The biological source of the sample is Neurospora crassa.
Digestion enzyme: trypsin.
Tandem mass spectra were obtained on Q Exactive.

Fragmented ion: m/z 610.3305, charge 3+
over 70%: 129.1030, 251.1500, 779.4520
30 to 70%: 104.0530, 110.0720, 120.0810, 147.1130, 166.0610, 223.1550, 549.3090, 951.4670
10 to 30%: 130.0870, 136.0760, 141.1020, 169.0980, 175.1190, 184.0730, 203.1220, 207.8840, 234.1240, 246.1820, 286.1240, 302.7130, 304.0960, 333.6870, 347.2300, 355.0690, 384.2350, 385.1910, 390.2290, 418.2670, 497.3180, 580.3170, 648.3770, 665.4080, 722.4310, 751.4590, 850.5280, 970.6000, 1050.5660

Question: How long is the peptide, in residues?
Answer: 18 residues.

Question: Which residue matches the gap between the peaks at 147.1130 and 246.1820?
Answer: The gap comes to 99.0690. The residue that fits is valine (V), residue mass 99.0684.

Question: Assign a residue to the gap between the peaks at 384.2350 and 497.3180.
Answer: gap=113.0830; residue=leucine or isoleucine (L/I); residue mass=113.0841

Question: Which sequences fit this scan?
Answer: LNRLPAGGVGDMVMATVK
Match confidence: 99%

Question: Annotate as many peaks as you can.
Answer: 147.1130 -> y1+, 246.1820 -> y2+, 347.2300 -> y3+, 418.2670 -> y4+, 549.3090 -> y5+, 648.3770 -> y6+, 951.4670 -> y9+, 384.2350 -> b3+, 497.3180 -> b4+, 665.4080 -> b6+, 722.4310 -> b7+, 779.4520 -> b8+, 390.2290 -> b8++, 1050.5660 -> b11+, 129.1030 -> y1-H2O+, 130.0870 -> y1-NH3+, 751.4590 -> a8+, 141.1020 -> int. PA-CO, 169.0980 -> int. PA, 304.0960 -> int. GDM, 104.0530 -> imm. M